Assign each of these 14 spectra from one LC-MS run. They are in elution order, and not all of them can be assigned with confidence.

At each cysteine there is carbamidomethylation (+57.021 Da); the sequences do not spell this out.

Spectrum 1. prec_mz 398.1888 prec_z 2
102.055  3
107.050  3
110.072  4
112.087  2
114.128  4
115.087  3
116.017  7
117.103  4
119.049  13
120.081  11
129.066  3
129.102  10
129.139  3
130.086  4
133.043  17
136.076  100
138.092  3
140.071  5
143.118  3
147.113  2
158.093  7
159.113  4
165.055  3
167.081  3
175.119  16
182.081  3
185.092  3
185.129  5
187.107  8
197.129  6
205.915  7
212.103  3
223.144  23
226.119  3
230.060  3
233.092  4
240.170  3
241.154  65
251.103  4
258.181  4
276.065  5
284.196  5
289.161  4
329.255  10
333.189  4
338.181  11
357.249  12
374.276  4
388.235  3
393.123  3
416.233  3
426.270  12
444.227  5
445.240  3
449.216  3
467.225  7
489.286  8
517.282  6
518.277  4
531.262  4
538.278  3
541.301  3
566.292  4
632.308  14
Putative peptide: YTAGNGGR
Chance of being right: 40%
Alternatives: none of these - 60%
Observed mass: 794.363 Da
Peak labels: 112.09: R-NH3 immonium; 136.08: Y immonium; 158.09: y1-NH3; 175.12: y1; 289.16: y3; 531.26: y6; 632.31: y7

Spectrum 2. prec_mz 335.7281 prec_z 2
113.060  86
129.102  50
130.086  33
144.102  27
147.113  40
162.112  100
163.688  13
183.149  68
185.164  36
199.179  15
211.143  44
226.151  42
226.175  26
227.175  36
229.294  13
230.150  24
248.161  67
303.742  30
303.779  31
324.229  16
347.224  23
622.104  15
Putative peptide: no reliable match
Observed mass: 669.442 Da

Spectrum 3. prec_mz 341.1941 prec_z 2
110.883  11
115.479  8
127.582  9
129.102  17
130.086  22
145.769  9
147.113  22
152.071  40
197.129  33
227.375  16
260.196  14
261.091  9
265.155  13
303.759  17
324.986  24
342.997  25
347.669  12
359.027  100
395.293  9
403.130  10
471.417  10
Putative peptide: none found
Observed mass: 680.374 Da

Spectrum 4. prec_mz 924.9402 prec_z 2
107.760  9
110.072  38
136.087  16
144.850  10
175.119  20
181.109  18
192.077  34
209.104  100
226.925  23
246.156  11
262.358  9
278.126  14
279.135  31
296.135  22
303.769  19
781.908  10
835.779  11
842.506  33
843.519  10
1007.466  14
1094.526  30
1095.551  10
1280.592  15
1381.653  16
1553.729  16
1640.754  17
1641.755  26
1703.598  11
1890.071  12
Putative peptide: no reliable match
Observed mass: 1847.866 Da

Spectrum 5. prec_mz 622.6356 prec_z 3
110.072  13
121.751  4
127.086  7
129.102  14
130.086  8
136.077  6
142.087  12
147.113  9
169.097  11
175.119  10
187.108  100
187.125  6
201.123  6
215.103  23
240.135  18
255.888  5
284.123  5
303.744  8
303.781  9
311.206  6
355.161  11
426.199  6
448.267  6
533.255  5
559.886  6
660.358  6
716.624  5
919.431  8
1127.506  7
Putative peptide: unknown
Observed mass: 1864.885 Da

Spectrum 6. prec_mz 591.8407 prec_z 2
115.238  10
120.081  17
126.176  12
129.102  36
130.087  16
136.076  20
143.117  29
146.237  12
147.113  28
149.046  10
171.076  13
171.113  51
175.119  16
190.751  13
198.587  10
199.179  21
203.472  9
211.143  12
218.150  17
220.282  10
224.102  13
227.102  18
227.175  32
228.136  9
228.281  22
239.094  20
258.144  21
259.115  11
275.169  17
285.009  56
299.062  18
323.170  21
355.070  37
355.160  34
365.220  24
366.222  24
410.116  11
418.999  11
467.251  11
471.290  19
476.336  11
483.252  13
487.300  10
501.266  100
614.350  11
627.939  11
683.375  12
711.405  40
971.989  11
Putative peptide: VATSIPLPEQK
Chance of being right: 95%
Modified residues: none
Monoisotopic mass: 1181.6656 Da
Protein match: Intermembrane lipid transfer protein Vps13 (Vps13, A1Z713)
Observed mass: 1181.667 Da
Peak labels: 129.10: y1-H2O; 130.09: y1-NH3; 143.12: a2; 147.11: y1; 171.11: b2; 258.14: y2-NH3; 275.17: y2; 355.16: PEQ internal; 483.25: y4-H2O; 501.27: y4; 614.35: y5; 711.41: y6

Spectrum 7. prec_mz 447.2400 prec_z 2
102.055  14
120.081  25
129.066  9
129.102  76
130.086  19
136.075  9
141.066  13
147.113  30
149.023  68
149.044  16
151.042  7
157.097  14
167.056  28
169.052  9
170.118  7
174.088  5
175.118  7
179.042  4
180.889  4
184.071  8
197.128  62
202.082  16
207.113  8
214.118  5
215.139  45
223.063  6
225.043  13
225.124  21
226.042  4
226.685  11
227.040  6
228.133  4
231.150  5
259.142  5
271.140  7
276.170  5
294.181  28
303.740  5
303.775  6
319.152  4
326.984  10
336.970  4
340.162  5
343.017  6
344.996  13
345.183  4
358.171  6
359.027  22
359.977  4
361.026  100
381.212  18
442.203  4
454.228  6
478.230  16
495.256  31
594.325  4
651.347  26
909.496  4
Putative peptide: ELGVNSFK
Chance of being right: 98%
Modified residues: none
Monoisotopic mass: 892.4654 Da
Observed mass: 892.465 Da
Peak labels: 102.06: a1; 120.08: F immonium; 129.10: y1-H2O; 130.09: y1-NH3; 147.11: y1; 215.14: a2; 225.12: b2-H2O; 271.14: GVN internal; 276.17: y2-H2O; 294.18: y2; 358.17: GVNS internal; 381.21: y3; 478.23: y4-NH3; 495.26: y4; 594.33: y5; 651.35: y6

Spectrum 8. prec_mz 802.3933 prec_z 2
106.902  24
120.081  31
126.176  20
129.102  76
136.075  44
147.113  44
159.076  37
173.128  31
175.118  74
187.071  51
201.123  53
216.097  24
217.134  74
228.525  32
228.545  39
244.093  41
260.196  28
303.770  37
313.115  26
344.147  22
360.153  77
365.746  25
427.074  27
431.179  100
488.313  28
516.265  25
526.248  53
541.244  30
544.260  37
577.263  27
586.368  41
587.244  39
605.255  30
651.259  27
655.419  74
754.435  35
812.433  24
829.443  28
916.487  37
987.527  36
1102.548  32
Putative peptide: DAAPFDASQDAQVLR
Chance of being right: 95%
Modified residues: none
Monoisotopic mass: 1602.7638 Da
Protein match: Annexin B10 (AnxB10, P22465)
Observed mass: 1602.772 Da
Peak labels: 120.08: F immonium; 159.08: a2; 175.12: y1; 187.07: b2; 360.15: PFD internal; 586.37: y5; 812.43: y7-NH3; 829.44: y7; 916.49: y8; 987.53: y9; 1102.55: y10

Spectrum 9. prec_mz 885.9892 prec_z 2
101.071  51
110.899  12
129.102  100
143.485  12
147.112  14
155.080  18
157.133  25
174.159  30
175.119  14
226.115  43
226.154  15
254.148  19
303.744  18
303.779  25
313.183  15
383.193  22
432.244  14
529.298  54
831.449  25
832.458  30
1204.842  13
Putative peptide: no peptide assigned
Observed mass: 1769.964 Da

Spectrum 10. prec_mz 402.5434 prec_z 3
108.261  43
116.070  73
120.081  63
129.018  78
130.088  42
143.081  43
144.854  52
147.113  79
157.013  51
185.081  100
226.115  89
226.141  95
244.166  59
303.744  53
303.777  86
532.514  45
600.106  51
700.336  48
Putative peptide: none found
Observed mass: 1204.608 Da

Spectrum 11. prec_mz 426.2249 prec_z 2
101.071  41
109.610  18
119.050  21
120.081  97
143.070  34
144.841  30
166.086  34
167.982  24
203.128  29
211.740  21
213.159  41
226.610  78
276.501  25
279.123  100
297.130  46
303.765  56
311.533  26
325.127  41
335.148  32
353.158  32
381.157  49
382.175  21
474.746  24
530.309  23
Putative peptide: unknown
Observed mass: 850.435 Da

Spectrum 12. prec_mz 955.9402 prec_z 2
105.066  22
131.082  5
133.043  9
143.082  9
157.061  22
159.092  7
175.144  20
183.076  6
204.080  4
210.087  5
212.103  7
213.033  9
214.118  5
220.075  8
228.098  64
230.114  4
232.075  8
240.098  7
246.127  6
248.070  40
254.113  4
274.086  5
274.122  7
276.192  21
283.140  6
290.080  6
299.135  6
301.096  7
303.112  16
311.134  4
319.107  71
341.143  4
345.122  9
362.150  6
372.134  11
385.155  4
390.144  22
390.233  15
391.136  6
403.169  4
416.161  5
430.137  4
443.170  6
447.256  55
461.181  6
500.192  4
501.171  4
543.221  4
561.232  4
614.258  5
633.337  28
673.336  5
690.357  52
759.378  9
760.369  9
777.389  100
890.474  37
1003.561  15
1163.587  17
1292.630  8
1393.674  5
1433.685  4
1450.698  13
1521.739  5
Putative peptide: not identified
Observed mass: 1909.866 Da

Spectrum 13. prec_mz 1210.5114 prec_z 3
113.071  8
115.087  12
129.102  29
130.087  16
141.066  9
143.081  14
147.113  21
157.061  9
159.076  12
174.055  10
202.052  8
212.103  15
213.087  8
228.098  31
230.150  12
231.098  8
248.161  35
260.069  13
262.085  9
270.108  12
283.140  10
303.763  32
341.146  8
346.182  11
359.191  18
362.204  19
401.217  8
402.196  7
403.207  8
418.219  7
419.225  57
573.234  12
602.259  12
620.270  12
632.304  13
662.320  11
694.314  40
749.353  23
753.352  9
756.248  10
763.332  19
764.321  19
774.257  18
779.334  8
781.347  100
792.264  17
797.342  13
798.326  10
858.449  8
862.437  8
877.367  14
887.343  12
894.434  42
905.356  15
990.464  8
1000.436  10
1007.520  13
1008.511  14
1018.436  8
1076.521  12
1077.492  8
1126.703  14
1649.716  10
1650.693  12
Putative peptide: no confident match
Observed mass: 3628.512 Da

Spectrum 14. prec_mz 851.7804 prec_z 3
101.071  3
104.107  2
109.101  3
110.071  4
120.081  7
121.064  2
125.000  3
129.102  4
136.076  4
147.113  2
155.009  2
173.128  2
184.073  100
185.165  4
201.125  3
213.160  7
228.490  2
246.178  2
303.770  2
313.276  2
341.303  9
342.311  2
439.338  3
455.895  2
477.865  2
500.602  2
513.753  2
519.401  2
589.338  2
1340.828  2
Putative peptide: unassigned
Observed mass: 2552.319 Da

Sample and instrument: Organism of origin: Drosophila melanogaster. The study asks how Drosophila Neuroligin 2 (DNlg2) controls F-actin assembly at the neuromuscular junction. Mass spectrometry was used to find DNlg2-interacting proteins. One experiment used GFP-Trap pull-down of EGFP-tagged DNlg2 against a GFP-only control. The other used GST pull-downs of the extracellular and intracellular DNlg2 fragments incubated with adult fly head lysate. The sample: extract: affinity pull-down. Digestion was done with trypsin. The fragmentation method was HCD, and the measurements were made on Q Exactive.